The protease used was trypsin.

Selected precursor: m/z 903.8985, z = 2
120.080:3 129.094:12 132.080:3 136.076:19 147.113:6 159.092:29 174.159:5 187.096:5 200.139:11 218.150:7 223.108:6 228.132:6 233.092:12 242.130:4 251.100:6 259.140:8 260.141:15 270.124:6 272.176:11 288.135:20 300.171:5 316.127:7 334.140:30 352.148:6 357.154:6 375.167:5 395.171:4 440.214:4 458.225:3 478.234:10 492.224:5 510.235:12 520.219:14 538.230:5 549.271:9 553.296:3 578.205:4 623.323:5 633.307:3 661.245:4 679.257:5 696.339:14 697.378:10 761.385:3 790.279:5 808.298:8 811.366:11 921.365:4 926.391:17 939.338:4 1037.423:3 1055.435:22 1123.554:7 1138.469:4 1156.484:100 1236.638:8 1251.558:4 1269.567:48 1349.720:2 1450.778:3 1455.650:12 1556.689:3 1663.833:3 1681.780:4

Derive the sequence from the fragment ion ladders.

With a charge of 2+, the precursor at m/z 903.8985 amounts to 1805.782 Da as a neutral molecule.

Stepping through the y ions from the C-terminus, beginning from water plus a proton (19.018):
y1 147.113: +128.095 = K
y2 218.150: +71.037 = A
y4 478.234: +260.084 = a gap (could be E + M, in either order)
y5 549.271: +71.037 = A
y6 696.339: +147.068 = F
y7 811.366: +115.027 = D
y8 926.391: +115.025 = D
y9 1055.435: +129.044 = E
y10 1156.484: +101.049 = T
y11 1269.567: +113.083 = L/I
y12 1455.650: +186.083 = W
y13 1556.689: +101.039 = T
Going from the last y ion to the whole peptide (MH+): 250.10 = a gap (could be S + Y, in either order)

b ladder (N-terminus first), start = proton (1.007):
b2 251.100: +250.093 = a gap (could be C + F, or S + Y, in either order)
b3 352.148: +101.048 = T
b4 538.230: +186.082 = W

Combined: <250.093>TWLTEDDFA<260.084>AK. These steps give only the mass of each gap. Read L as L or I.

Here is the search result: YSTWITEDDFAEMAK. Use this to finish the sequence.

250.093 Da is YS, whose residues add up to 250.095.
260.084 Da is EM, whose residues add up to 260.083.
Calculated mass 1805.782 Da; observed 1805.782 Da.

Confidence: high
Annotated peaks: [(120.080, "imm. F"), (136.076, "imm. Y"), (147.113, "y_1"), (159.092, "imm. W"), (200.139, "y_2-H2O"), (218.150, "y_2"), (223.108, "a_2"), (233.092, "b_2-H2O"), (251.100, "b_2"), (260.141, "internal TW-CO"), (270.124, "internal TW-H2O"), (272.176, "internal WI-CO"), (288.135, "internal TW"), (300.171, "internal WI"), (334.140, "b_3-H2O"), (352.148, "b_3"), (357.154, "internal STW-H2O"), (375.167, "internal STW"), (478.234, "y_4"), (510.235, "a_4"), (520.219, "b_4-H2O"), (538.230, "b_4"), (549.271, "y_5"), (633.307, "b_5-H2O"), (696.339, "y_6"), (811.366, "y_7"), (926.391, "y_8"), (1037.423, "y_9-H2O"), (1055.435, "y_9"), (1138.469, "y_10-H2O"), (1156.484, "y_10"), (1251.558, "y_11-H2O"), (1269.567, "y_11"), (1455.650, "y_12"), (1556.689, "y_13")]